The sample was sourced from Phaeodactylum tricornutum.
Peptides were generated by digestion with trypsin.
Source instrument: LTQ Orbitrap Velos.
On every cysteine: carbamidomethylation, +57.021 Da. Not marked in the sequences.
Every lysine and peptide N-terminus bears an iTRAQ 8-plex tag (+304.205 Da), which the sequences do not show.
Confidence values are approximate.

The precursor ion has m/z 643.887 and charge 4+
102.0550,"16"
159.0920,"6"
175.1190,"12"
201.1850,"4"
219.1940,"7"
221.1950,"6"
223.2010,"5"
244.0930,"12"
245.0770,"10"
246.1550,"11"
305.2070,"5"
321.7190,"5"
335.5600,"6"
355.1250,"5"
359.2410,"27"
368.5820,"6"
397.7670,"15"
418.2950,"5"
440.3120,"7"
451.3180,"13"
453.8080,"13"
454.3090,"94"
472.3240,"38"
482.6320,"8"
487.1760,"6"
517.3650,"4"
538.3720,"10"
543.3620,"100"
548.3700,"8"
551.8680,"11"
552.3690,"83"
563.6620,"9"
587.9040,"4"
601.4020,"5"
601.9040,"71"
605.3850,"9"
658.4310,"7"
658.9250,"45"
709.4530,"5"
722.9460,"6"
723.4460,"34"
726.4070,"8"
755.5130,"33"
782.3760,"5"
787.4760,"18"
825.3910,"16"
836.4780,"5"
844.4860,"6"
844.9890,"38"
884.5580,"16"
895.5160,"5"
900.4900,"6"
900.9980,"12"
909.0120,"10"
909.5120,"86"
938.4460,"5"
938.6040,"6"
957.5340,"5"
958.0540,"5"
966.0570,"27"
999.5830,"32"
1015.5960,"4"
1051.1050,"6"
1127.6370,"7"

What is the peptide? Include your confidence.
GKLPVVNEQDELVALIAR
P(correct): 99%

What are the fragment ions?
y1: 175.1190
y2: 246.1550
y3: 359.2410
y4: 472.3240
y5: 543.3620
y6++: 321.7190
y7: 755.5130
y8: 884.5580
y9: 999.5830
y10: 1127.6370
b2++: 397.7670
b3++: 454.3090
b5++: 552.3690
b6++: 601.9040
b7++: 658.9250
b8++: 723.4460
b9++: 787.4760
b10++: 844.9890
b11++: 909.5120
b12++: 966.0570
b13++: 1015.5960
b14++: 1051.1050
y13-H2O++: 726.4070
b10-NH3++: 836.4780
b11-NH3++: 900.9980
b12-NH3++: 957.5340
internal-NE: 244.0930
internal-DE: 245.0770
internal-NEQD: 487.1760
imm. E: 102.0550

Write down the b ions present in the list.
b2, b3, b5, b6, b7, b8, b9, b10, b11, b12, b13 and b14.

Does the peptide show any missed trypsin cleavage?
1: after K2.

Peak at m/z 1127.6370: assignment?
At m/z 1127.6370: y10, corresponding to the last 10 residues (QDELVALIAR), charge 1+.

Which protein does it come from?
CBS domain-containing protein (PTTT1_LOCUS1712, A0A8J9TCN4), residues 169 to 186.